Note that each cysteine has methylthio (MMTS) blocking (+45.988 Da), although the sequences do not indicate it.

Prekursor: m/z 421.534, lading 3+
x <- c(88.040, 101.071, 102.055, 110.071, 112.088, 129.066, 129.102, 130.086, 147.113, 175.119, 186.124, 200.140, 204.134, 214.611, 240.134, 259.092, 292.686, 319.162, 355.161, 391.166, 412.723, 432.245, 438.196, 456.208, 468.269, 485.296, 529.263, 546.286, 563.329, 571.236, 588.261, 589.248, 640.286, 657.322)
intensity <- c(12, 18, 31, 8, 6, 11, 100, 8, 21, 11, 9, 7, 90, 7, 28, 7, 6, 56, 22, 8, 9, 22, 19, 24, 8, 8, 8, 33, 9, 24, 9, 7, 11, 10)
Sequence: EKDTDQNLDGK
Estimated confidence: 99%
Formula: C50H83N15O23
Bond coverage: 6 of 10
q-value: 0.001
Peaks accounted for: 147.113 y1 | 204.134 y2 | 319.162 y3 | 432.245 y4 | 546.286 y5 | 589.248 b5 | 129.102 y1-H2O | 130.086 y1-NH3 | 186.124 y2-H2O | 529.263 y5-NH3 | 657.322 y6-NH3 | 240.134 b2-H2O | 355.161 b3-H2O | 456.208 b4-H2O | 571.236 b5-H2O | 102.055 a1 | 88.040 imm(D) | 101.071 imm(Q)

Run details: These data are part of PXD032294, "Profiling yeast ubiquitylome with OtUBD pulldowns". Sample source (organism): Saccharomyces cerevisiae. Experimental condition: material: whole cell lysate, affinity pulldown eluate; medium: YPD; time: mid-exponential phase. The proteins were cleaved with trypsin. Recorded on Q Exactive.